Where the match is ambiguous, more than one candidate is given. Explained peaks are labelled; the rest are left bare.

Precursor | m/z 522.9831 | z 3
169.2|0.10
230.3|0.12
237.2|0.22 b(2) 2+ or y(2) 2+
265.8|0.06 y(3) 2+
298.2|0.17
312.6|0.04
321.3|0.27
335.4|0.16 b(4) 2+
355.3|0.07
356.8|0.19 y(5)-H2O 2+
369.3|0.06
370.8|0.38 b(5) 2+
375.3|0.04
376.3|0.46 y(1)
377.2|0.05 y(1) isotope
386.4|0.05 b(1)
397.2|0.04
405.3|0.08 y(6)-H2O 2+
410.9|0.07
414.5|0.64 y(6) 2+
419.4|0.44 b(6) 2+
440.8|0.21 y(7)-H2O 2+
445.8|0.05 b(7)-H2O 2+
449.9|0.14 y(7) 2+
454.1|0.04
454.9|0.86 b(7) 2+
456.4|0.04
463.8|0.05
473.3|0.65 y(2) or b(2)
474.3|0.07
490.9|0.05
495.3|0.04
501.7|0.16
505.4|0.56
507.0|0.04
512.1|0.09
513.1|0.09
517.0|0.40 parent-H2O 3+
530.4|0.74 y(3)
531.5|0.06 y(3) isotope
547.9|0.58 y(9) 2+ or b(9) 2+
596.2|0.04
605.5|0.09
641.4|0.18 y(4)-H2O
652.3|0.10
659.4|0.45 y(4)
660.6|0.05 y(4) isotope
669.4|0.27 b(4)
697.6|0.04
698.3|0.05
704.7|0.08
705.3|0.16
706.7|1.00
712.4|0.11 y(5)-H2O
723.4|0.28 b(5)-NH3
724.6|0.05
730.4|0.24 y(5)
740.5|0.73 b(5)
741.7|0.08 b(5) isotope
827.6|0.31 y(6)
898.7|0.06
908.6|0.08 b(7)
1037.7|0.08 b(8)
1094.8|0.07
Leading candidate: [TMT6plex]-RSPVAPAEGPK[TMT6plex]
Probability correct: 0.99
Modifications: a TMT 6/10/11-plex tag on the N-terminus and a TMT 6/10/11-plex tag on K11
Calculated mass: 1565.9295 Da
Precursor mass error: -1.3 ppm
Matched intensity: 70%
Specificity: one end was not made by the enzyme
Residues whose order the peaks leave open: S2-V4, G9-P10

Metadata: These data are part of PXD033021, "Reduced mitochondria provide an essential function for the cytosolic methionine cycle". Species of origin: Paratrimastix pyriformis. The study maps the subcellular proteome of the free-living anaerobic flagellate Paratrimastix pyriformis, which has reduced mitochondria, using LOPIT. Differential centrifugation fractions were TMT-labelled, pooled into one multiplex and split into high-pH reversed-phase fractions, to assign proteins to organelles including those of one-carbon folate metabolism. Sample details: material: cells; tmt channels: differential centrifugation subcellular fractions (LOPIT). Proteins were digested with trypsin. Acquisition details: instrument Orbitrap Fusion, fragmentation CID. Fragment tolerance: 0.5 m/z.